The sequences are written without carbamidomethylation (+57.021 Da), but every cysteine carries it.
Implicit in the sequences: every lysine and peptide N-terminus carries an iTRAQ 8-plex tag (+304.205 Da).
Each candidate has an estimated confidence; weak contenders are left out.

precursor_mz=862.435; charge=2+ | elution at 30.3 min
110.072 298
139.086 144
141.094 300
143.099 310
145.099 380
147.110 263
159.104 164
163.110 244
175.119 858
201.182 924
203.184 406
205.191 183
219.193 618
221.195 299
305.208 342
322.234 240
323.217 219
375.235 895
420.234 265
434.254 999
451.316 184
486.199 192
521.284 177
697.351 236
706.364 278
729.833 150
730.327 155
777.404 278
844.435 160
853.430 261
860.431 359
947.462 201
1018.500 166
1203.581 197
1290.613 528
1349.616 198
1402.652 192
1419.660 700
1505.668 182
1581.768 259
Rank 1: ESGQASPCLDLSR
Confidence: high
Modified residues: only the fixed ones | Formula: C63[13C]7H118N21[15N]O26S | Monoisotopic mass: 1722.8514 Da | Matched intensity: 40% | Backbone bonds with an ion: 7 of 12 | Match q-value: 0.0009 | Protein: 4'-phosphopantetheine phosphatase (C7M84_001042, A0A3R7N8N2) | Position in protein: 686-698 | Species: Penaeus vannamei | Measured neutral mass: 1722.855 Da
Explained peaks: b1 (434.25); y3 (375.24); y1 (175.12); y12 (1290.61); y7 (860.43); b4 (706.36); b5 (777.40); precursor-H2O²⁺ (853.43); y8 (947.46); y11 (1203.58); internal PCLD (486.20); b2 (521.28); y9 (1018.50)

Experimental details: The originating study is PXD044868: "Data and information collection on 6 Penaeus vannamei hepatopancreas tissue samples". Organism(s): Penaeus vannamei. Sample conditions: material: hepatopancreas; treatment: white spot syndrome virus infection; time: 12 h post infection. The protease used was trypsin. The mass spectrometer was Q Exactive HF.